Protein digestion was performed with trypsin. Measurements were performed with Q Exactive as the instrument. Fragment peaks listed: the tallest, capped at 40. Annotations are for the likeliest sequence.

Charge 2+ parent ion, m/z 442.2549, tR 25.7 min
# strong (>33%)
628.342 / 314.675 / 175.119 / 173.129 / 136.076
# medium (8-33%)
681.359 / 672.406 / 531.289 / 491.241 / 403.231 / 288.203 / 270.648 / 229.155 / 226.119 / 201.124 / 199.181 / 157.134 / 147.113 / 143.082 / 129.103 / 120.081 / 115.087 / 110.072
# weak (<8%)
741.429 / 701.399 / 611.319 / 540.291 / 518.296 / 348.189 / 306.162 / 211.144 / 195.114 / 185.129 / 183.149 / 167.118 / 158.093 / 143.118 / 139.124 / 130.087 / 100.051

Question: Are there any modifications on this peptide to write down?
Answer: No, none to report.

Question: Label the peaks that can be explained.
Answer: 175.119 = y(1) +R | 403.231 = y(3) +LD | 531.289 = y(4) +Q | 628.342 = y(5) +P | 314.675 = y(5)²⁺ | 741.429 = y(6) +L | 143.082 = b(2) +AA | 158.093 = y(1)-NH3 | 611.319 = y(5)-NH3 | 306.162 = y(5)-NH3²⁺ | 115.087 = a(2) | 157.134 = int(AL-CO) | 183.149 = int(LP-CO) | 185.129 = int(AL) | 211.144 = int(LP) | 226.119 = int(PQ)

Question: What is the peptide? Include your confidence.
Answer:
  AALPQLDR (confidence 0.99)

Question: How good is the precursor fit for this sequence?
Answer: The deviation from the calculated m/z of 442.2534 is +3.3 ppm.

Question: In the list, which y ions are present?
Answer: y1, y3, y4, y5 and y6.

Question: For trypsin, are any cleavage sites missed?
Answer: It has none.